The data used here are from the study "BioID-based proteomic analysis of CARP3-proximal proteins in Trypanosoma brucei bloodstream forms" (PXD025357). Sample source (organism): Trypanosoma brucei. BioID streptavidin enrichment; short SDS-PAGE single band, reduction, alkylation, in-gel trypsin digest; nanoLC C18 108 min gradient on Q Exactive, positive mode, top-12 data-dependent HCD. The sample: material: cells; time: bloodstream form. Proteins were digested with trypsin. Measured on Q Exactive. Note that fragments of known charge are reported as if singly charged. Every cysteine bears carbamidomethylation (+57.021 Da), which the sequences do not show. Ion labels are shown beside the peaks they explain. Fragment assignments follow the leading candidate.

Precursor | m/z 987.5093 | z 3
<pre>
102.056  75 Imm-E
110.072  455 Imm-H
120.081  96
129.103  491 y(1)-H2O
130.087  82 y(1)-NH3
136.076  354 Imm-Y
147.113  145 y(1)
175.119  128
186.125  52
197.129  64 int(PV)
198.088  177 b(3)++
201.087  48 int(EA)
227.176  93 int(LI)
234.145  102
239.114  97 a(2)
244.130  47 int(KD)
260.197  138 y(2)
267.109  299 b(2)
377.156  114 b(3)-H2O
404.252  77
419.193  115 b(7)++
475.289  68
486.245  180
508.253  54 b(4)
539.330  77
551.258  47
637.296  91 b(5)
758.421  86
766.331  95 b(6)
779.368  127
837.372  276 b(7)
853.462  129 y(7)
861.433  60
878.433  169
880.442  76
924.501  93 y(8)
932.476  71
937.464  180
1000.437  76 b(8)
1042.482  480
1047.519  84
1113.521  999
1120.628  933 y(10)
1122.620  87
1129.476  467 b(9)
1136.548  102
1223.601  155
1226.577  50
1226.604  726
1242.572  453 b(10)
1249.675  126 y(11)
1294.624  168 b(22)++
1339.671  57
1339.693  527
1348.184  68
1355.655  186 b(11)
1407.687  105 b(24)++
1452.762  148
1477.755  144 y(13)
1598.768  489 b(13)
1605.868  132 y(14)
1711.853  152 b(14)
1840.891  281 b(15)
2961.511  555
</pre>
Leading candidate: HEQIEEAYELIKDLEPVASTEYILK
Confidence in the match: secure
Mods: none
Formula: C134H210N30O45
Calculated mass: 2959.5066 Da
Share of listed intensity explained: 56%
Bond coverage: 19 of 24